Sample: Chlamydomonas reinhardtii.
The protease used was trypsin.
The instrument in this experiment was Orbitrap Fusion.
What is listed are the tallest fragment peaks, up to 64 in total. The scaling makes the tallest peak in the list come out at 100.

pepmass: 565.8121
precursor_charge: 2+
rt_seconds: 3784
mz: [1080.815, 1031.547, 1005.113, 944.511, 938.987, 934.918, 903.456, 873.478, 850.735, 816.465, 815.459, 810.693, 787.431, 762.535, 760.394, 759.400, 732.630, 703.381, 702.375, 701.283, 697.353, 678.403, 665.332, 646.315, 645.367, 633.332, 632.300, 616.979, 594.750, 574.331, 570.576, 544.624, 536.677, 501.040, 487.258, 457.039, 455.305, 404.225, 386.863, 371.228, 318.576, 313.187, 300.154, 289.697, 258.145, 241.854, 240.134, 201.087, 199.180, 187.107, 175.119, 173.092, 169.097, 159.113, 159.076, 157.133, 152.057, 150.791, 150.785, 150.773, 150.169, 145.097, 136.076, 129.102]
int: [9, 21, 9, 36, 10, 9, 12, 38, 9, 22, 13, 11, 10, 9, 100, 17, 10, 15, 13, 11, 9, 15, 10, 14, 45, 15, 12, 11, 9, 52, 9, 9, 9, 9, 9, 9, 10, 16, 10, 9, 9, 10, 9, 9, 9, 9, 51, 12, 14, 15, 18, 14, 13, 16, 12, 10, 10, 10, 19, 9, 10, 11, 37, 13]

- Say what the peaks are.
  y1 175.119 | y4 404.225 | y6 574.331 | y7 645.367 | y8 760.394 | y9 873.478 | y10 944.511 | y11 1031.547 | b2 187.107 | b3 258.145 | b4 371.228 | b2-H2O 169.097 | b3-H2O 240.134 | a2 159.113 | SA internal 159.076 | ALD internal 300.154

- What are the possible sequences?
  VSALDAGLSAAR, probability 0.99